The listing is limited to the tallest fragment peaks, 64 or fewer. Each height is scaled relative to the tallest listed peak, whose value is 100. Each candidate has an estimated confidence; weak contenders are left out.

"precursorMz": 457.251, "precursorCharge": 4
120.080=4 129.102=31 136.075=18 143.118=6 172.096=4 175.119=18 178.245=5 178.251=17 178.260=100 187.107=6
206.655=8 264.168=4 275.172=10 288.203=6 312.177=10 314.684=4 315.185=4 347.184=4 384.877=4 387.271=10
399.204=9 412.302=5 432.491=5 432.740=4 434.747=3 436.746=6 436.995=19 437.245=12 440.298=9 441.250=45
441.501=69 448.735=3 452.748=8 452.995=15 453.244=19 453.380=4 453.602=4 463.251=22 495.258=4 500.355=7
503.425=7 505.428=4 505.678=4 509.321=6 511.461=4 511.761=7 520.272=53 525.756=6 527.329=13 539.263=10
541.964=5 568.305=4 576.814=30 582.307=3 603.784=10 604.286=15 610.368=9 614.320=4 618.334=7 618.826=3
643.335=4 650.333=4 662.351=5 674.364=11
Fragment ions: 175.119 (y1 +R) | 312.177 (y2 +H) | 399.204 (y6^2+) | 463.251 (y7^2+ +K) | 520.272 (y8^2+ +N) | 347.184 (y8^3+) | 576.814 (y9^2+ +L) | 384.877 (y9^3+) | 650.333 (y10^2+ +M(+15.99)) | 440.298 (b4) | 527.329 (b5 +S) | 264.168 (b5^2+) | 674.364 (b6 +M(+15.99)) | 511.761 (y8-NH3^2+) | 568.305 (y9-NH3^2+) | 618.334 (y10-CH4SO^2+) | 509.321 (b5-H2O) | 610.368 (b6-CH4SO) | 412.302 (a4) | 441.250 (precursor-CH4SO^4+) | 452.748 (precursor-H2O^4+) | 452.995 (precursor-NH3^4+) | 441.501 (precursor-CH4SO^4+ isotope) | 453.244 (precursor-NH3^4+ isotope)
Best match: LRGISM(+15.99)LNKAREEHR - 0.99
PTMs: oxidation on M6; Intensity explained: 50%; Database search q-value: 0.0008; Protein match: Inter-alpha-trypsin inhibitor heavy chain H3 (ITIH3, Q06033); Organism: Homo sapiens; Neutral mass: 1824.975 Da; Residues whose order the peaks leave open: L1-I4, A10-E13

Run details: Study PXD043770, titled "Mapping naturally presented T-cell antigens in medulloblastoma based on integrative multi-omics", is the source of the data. The sample analysed here came from Homo sapiens. Immunopeptidomics atlas of medulloblastoma: HLA class I and class II peptides were immunoprecipitated from tumors of patients and sequenced by LC-MS/MS to find tumor-associated antigens, compared against a benign immunopeptidome database and integrated with transcriptomic and epigenetic data. Each tumor gives HLA class I and, for some, class II eluates, often with repeated injections. Experimental condition: material: brain tumor tissue; clinical group: medulloblastoma; extract: HLA class II immunoprecipitation (Tü39 and L243). Protease digestion: not performed. Fragmentation by HCD; spectra measured on Orbitrap Fusion Lumos.